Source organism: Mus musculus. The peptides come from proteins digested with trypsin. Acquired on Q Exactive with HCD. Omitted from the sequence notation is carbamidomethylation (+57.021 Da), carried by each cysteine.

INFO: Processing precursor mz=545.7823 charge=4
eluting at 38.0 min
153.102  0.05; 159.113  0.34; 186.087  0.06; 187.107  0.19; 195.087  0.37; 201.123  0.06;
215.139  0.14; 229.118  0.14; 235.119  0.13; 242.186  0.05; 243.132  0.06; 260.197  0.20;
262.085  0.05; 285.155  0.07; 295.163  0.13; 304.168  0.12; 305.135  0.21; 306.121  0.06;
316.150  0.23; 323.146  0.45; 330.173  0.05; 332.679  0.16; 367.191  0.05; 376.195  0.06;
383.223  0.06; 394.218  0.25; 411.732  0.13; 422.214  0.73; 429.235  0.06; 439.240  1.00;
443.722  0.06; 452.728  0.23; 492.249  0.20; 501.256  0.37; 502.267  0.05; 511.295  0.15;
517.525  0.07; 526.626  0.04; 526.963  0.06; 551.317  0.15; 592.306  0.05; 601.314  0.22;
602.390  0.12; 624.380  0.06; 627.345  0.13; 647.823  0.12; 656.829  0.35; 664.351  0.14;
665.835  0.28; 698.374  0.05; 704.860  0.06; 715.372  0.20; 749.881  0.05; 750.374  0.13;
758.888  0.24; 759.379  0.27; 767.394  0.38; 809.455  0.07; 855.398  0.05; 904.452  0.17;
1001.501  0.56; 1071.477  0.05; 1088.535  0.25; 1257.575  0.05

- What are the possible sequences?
  HGQVK(gg)SVELSPHTDYQLK, 99%

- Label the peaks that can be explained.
  159.113: internal-SV-CO, 186.087: internal-GQ, 187.107: internal-SV, 195.087: b2, 201.123: internal-LS, 215.139: internal-EL-CO, 229.118: internal-VE, 235.119: internal-PH, 242.186: y2-H2O, 243.132: internal-EL, 260.197: y2, 285.155: internal-GQV, 305.135: b3-H2O, 306.121: b3-NH3, 316.150: internal-SVE, 323.146: b3, 332.679: b5^2+, 367.191: b6-H2O^2+, 376.195: b6^2+, 394.218: a4, 422.214: b4, 429.235: internal-SVEL, 443.722: y7-H2O^2+, 452.728: y7^2+, 492.249: y8-H2O^2+, 501.256: y8^2+, 551.317: y4, 592.306: y10-H2O^2+, 601.314: y10^2+, 656.829: y11-H2O^2+, 664.351: b5, 665.835: y11^2+, 715.372: y12^2+, 749.881: y13-H2O^2+, 758.888: y13^2+, 767.394: y6, 904.452: y7, 1001.501: y8, 1088.535: y9

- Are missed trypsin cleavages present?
  No, none.